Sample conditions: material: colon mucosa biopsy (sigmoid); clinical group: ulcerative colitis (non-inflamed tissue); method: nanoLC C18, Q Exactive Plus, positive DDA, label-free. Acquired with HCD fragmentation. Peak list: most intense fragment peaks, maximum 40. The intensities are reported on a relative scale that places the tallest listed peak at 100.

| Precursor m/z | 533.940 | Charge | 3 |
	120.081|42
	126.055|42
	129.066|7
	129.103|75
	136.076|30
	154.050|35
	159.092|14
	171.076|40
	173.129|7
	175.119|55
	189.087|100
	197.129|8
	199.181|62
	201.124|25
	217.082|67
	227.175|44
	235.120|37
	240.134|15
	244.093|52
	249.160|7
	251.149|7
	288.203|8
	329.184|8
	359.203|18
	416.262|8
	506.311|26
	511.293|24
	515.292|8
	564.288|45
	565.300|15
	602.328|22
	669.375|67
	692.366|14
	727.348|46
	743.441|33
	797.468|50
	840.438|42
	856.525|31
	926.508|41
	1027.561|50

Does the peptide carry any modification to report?
No, there is none to report.

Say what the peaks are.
[(175.12, "y1"), (288.20, "y2"), (506.31, "y4"), (669.38, "y5"), (797.47, "y6"), (926.51, "y7"), (1027.56, "y8"), (692.37, "y12++"), (217.08, "b2"), (189.09, "a2"), (129.07, "internal AG"), (244.09, "internal AGD"), (120.08, "imm F"), (136.08, "imm Y")]

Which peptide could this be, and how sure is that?
* SEAGDLTEKYFALR, probability 99%

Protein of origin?
Beta-galactosidase (GLB1, P16278), residues 338 to 351.

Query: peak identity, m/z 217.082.
The identity of the m/z 217.082 peak is b2: the first 2 residues (SE), charge 1+.

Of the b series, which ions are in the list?
b2.